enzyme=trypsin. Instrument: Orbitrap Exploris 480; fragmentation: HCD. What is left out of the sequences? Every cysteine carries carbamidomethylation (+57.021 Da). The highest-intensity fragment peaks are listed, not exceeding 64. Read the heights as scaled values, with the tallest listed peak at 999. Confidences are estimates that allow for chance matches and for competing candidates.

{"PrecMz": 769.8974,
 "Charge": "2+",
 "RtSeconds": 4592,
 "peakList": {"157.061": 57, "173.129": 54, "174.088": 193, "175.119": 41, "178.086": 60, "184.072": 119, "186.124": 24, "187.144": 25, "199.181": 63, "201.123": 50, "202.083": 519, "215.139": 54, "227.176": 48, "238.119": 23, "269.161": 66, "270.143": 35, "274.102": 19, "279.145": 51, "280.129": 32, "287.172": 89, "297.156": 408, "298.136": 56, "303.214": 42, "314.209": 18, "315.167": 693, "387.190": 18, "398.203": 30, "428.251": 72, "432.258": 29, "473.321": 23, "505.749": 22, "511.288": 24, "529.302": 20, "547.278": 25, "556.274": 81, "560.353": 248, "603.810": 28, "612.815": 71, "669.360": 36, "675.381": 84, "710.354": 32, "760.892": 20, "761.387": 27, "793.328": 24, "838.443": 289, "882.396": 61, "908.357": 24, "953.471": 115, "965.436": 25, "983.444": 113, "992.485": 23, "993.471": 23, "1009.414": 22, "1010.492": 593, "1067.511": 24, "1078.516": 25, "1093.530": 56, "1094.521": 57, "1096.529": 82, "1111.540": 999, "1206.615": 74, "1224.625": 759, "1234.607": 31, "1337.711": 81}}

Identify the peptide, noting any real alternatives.
NSILTGDYDSAVRK - 99%

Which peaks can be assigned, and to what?
1111.540 is y10; 1224.625 is y11; 315.167 is b3; 1010.492 is y9; 202.083 is b2; 297.156 is b3-H2O; 838.443 is y7; 560.353 is y5; 174.088 is a2; 184.072 is b2-H2O; 953.471 is y8; 287.172 is a3; 675.381 is y6; 556.274 is y10 2+; 1337.711 is y12; 1206.615 is y11-H2O; 428.251 is b4; 612.815 is y11 2+; 199.181 is int. IL-CO; 1094.521 is y10-NH3; 1093.530 is y10-H2O; 215.139 is int. LT; 173.129 is int. SI-CO; 201.123 is int. SI; 227.176 is int. IL; 303.214 is y2; 669.360 is y12 2+; 603.810 is y11-H2O 2+; 761.387 is precursor-NH3 2+; 187.144 is int. LT-CO; 511.288 is b5-H2O; 473.321 is y4; 992.485 is y9-H2O; 993.471 is y9-NH3; 505.749 is y9 2+; 760.892 is precursor-H2O 2+; 529.302 is b5; 274.102 is int. TGD; 314.209 is int. SIL; 387.190 is int. LTGD

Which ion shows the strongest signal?
Assignment for m/z 1111.540: y10, i.e. the last 10 residues (TGDYDSAVRK), charge 1+.

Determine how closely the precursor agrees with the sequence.
The expected m/z is 769.8941, making the error +4.3 ppm.